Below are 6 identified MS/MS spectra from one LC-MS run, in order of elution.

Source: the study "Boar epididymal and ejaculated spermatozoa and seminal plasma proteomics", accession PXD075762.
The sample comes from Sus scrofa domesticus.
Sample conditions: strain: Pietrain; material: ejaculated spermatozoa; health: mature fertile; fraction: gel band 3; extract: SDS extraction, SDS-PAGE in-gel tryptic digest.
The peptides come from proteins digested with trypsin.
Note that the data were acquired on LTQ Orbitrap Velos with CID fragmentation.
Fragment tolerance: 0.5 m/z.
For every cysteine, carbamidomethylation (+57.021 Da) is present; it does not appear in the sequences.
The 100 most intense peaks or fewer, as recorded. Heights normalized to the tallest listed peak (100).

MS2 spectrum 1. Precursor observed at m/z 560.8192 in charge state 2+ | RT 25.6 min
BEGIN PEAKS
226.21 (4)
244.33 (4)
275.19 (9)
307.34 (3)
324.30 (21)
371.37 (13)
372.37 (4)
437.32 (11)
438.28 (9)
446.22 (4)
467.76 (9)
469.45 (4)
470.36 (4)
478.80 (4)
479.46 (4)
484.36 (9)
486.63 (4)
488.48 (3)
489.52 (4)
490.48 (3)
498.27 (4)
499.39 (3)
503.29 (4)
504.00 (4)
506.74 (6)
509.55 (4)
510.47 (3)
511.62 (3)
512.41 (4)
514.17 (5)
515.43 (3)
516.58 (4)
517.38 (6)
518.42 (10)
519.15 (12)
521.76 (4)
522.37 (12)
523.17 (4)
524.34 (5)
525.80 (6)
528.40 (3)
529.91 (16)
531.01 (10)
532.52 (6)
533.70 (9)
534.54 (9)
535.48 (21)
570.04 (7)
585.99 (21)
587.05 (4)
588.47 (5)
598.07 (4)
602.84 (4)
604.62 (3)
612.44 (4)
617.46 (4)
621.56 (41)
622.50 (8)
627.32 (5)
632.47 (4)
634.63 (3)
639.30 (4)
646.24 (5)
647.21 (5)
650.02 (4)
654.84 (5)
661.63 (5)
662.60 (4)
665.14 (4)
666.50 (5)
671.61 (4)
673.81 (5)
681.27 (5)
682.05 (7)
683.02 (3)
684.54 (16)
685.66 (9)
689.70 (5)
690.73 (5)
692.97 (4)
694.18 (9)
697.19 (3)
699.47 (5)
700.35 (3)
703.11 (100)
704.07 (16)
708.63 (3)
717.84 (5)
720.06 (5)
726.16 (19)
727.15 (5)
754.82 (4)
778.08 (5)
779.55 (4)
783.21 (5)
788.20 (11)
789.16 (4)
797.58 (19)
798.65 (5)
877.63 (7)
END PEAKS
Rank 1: WHLGGTPKPK
Probability correct: 0.90
Modified residues: none
Backbone bonds with an ion: 4 of 9
Precursor neutral mass: 1119.624 Da
Interpreted peaks: 244.33: y2, 324.30: b2, 437.32: b3, 469.45: y4, 666.50: y7-H2O, 684.54: y7, 685.66: y7 isotope, 797.58: y8, 798.65: y8 isotope, 877.63: b8

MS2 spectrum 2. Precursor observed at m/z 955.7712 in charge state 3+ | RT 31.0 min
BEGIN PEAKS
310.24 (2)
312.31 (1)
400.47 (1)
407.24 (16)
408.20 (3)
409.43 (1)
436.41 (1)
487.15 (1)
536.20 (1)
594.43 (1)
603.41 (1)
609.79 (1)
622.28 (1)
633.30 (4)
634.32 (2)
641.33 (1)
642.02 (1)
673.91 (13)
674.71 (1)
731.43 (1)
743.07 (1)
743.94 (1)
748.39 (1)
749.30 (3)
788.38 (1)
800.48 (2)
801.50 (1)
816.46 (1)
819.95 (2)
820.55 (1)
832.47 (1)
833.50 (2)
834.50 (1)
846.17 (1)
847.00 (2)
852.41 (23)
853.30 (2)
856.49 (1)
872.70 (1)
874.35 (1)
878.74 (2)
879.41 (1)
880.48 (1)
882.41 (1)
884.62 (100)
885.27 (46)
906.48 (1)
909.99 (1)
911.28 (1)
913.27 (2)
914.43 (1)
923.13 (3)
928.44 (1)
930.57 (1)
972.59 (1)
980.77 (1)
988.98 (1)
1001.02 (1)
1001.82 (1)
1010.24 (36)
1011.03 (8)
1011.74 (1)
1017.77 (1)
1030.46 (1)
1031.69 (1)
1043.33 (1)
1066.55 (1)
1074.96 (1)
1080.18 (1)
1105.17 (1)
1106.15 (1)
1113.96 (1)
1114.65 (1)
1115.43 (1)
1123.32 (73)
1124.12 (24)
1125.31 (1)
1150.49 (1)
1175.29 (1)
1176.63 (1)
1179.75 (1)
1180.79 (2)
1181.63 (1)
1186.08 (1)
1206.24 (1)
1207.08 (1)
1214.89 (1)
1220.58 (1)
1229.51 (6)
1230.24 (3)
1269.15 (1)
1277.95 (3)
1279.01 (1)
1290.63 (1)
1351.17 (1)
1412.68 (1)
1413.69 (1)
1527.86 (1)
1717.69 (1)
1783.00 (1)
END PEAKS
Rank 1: (+42.01)-GDPPPDPEPPPQPSSSHRDSQVSEQR
Probability correct: 0.90
Modified residues: acetylation on the N-terminus
Backbone bonds with an ion: 7 of 25
From protein: Radial spoke head 6 homolog A (RSPH6A, A0A287AGL6)
Taxon: Sus scrofa
Precursor neutral mass: 2864.292 Da
Interpreted peaks: 749.30: y20+++, 819.95: y22+++, 852.41: y23+++, 884.62: y24+++, 913.27: y16++, 923.13: y25+++, 1010.24: y18++, 1123.32: y20++, 1229.51: y22++, 1277.95: y23++

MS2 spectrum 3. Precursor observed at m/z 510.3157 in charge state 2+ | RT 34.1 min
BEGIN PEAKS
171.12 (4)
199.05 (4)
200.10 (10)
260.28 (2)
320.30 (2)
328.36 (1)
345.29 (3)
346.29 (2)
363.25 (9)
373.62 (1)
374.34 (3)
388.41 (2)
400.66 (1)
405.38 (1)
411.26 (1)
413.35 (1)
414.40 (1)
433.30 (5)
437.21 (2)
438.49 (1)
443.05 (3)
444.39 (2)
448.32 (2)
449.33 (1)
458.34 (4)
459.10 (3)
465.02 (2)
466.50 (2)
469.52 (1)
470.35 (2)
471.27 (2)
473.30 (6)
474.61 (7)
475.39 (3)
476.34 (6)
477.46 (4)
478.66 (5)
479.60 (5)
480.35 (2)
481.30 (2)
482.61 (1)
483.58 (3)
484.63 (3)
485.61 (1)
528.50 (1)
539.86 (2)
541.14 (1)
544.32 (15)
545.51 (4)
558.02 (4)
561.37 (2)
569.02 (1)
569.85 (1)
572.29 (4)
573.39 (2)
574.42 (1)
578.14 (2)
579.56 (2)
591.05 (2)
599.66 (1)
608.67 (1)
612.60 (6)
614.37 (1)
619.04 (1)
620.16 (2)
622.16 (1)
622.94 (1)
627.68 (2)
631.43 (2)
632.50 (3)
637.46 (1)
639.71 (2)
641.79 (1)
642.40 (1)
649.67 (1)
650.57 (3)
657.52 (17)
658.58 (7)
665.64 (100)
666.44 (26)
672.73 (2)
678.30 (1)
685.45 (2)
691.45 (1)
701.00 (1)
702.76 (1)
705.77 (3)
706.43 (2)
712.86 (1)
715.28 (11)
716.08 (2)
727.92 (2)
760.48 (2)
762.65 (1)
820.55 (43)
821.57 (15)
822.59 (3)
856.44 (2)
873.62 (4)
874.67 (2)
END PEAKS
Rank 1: AKYLGNLIK
Probability correct: 0.99
Modified residues: none
Backbone bonds with an ion: 5 of 8
Precursor neutral mass: 1018.617 Da
Interpreted peaks: 200.10: b2, 345.29: b3-H2O, 363.25: b3, 448.32: a4, 458.34: b4-H2O, 476.34: b4, 544.32: y5, 545.51: y5 isotope, 657.52: y6, 658.58: y6 isotope, 760.48: b7, 820.55: y7, 821.57: y7 isotope, 873.62: b8, 874.67: b8 isotope

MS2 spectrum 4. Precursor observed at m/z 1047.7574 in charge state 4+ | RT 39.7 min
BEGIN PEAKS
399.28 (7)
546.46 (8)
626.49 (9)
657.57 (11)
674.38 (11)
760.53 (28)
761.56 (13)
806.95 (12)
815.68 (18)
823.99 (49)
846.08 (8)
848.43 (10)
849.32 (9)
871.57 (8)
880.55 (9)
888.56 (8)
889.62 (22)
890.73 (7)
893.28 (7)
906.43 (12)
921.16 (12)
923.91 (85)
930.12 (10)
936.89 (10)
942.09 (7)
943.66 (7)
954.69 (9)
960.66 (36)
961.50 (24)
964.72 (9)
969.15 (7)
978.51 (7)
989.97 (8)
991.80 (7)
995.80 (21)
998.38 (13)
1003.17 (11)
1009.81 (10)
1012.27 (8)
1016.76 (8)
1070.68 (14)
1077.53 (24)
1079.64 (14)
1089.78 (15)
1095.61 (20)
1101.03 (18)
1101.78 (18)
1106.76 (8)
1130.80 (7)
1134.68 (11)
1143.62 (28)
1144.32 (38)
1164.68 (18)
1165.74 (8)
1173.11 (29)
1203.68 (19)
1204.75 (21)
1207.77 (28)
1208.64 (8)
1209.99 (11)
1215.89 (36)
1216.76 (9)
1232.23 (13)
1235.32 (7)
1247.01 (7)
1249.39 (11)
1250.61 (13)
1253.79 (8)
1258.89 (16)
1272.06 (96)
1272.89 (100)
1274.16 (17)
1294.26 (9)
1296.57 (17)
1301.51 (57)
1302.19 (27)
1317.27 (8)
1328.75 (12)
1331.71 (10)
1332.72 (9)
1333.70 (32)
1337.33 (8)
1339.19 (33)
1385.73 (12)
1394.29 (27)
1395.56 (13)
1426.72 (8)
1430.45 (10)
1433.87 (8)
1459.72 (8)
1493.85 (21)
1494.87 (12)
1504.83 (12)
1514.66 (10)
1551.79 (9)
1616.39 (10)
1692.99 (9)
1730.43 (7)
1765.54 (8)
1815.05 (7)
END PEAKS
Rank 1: LQQGHNTQQEPTAQQRPLTQQEPFAQNEAESQQELR
Probability correct: 0.90
Modified residues: none
Backbone bonds with an ion: 10 of 35
Precursor neutral mass: 4187.000 Da
Interpreted peaks: 546.46: b5-H2O, 760.53: y6, 761.56: y6 isotope, 823.99: y14++, 871.57: y7-H2O, 888.56: y15++, 889.62: y7, 890.73: y7 isotope, 923.91: b16++ or b24-H2O+++, 960.66: y8, 961.50: y8 isotope, 1016.76: y17++, 1164.68: b10, 1165.74: b10 isotope, 1203.68: y10, 1272.06: b22++, 1331.71: y11, 1332.72: y11 isotope, 1385.73: y12-NH3, 1433.87: b13

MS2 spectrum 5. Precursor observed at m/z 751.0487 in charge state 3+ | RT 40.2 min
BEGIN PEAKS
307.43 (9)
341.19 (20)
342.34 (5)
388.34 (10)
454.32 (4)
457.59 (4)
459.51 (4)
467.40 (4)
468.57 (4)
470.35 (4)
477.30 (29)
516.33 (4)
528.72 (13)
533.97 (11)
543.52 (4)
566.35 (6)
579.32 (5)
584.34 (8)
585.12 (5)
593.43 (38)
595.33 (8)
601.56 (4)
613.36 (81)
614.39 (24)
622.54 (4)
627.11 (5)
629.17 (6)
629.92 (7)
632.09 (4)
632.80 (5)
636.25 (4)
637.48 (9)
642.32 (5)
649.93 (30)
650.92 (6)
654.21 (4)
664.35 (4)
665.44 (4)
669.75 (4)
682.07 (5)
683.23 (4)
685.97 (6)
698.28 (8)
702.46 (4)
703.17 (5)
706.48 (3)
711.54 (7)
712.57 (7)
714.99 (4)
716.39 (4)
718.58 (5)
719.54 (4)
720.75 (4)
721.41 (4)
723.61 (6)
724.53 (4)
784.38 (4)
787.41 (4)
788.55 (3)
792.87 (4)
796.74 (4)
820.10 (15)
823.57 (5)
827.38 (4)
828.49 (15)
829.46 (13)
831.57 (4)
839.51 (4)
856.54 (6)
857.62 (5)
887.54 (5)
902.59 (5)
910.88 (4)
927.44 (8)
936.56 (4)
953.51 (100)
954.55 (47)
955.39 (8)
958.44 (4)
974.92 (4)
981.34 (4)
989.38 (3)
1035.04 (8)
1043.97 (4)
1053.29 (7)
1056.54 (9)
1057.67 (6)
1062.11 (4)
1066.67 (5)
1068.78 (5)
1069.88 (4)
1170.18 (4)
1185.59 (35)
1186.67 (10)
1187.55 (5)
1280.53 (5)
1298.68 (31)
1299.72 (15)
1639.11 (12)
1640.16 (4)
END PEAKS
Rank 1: TTRPWGEVEELPQDPKGPSK
Probability correct: 0.99
Modified residues: none
Backbone bonds with an ion: 10 of 19
Precursor neutral mass: 2250.124 Da
Interpreted peaks: 307.43: y6++, 341.19: b3-H2O, 388.34: y4, 477.30: y9++, 516.33: y5, 528.72: b9++, 533.97: y10++, 593.43: b10++, 595.33: y6-H2O, 613.36: y6, 642.32: b5, 649.93: b11++, 698.28: b12++, 712.57: y13++, 820.10: b14++, 828.49: b7, 856.54: y8, 927.44: b8, 953.51: y9, 954.55: y9 isotope, 1056.54: b9, 1057.67: b9 isotope, 1066.67: y10, 1185.59: b10, 1186.67: b10 isotope, 1298.68: b11, 1299.72: b11 isotope

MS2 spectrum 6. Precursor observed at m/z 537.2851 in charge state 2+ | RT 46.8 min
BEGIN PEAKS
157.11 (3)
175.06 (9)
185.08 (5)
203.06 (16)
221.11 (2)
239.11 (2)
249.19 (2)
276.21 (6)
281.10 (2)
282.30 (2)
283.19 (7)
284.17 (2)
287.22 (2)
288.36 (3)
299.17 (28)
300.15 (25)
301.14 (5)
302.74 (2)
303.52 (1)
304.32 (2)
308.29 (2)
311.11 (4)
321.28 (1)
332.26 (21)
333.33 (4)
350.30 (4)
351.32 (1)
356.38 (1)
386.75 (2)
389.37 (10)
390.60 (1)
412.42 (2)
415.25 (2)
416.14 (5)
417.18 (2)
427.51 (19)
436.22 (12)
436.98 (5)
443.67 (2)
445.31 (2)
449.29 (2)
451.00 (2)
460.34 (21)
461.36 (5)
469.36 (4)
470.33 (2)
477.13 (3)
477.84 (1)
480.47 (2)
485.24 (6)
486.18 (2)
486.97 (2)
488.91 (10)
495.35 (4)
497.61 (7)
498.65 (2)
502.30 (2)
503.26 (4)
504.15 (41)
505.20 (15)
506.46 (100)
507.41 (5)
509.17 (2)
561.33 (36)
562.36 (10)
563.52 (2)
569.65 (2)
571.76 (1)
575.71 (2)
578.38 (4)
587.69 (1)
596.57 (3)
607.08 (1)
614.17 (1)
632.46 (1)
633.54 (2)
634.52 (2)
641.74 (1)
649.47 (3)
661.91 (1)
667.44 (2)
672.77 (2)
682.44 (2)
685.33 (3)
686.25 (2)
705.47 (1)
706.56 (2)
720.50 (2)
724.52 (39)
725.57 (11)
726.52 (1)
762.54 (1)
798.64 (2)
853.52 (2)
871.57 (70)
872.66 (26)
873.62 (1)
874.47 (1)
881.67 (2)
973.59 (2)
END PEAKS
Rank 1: TTFYTALTR
Probability correct: 0.99
Modified residues: none
Backbone bonds with an ion: 6 of 8
Precursor neutral mass: 1072.556 Da
Interpreted peaks: 157.11: y1-H2O, 175.06: y1 or a2, 185.08: b2-H2O, 203.06: b2, 276.21: y2, 332.26: b3-H2O, 350.30: b3, 351.32: b3 isotope, 389.37: y3, 427.51: y7-H2O++, 436.22: y7++, 460.34: y4, 461.36: y4 isotope, 485.24: a4, 495.35: b4-H2O, 561.33: y5, 562.36: y5 isotope, 685.33: b6, 706.56: y6-H2O, 724.52: y6, 725.57: y6 isotope, 853.52: y7-H2O, 871.57: y7, 872.66: y7 isotope